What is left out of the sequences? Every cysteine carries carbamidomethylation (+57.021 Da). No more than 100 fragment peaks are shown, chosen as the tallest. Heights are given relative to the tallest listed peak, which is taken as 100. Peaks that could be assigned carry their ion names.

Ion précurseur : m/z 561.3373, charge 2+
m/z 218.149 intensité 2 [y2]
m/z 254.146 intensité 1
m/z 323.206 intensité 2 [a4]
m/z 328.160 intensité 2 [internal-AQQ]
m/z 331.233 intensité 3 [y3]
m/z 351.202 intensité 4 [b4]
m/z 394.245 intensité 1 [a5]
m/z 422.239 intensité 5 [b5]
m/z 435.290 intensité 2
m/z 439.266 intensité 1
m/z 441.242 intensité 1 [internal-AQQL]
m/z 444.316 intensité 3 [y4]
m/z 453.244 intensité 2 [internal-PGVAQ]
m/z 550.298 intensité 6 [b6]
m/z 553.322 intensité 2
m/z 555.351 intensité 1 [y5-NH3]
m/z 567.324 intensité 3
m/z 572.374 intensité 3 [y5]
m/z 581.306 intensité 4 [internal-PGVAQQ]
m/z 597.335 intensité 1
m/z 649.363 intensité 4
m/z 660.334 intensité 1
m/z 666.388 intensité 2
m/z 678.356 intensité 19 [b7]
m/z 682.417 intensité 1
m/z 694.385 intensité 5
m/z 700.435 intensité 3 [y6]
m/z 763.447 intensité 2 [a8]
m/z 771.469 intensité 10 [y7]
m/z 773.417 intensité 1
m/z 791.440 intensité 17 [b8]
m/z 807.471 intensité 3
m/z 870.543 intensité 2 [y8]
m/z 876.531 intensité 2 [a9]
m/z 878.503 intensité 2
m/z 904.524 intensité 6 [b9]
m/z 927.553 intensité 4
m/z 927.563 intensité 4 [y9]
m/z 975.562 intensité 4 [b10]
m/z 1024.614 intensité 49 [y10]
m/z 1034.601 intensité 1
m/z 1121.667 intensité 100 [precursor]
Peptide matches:
  PPGVAQQLLAK	very strong
PTMs: none | Elemental formula: C51H88N14O14 | Theoretical neutral mass: 1120.6604 Da | Precursor mass error: -0.4 ppm | Protein match: Phosphopantetheine adenylyltransferase (coaD, B8GVE7) | Location: 149-159 | Taxon: Caulobacter vibrioides | Observed mass: 1120.660 Da

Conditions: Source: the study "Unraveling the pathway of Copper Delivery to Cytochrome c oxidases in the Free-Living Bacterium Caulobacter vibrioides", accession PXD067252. In terms of species, the sample is from Caulobacter vibrioides NA1000. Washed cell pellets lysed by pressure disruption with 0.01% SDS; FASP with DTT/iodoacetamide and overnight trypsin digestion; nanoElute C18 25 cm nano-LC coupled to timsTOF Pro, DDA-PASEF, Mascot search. Experimental condition: strain: NA1000; material: whole cells. enzyme=trypsin. Tandem mass spectra were obtained on timsTOF Pro.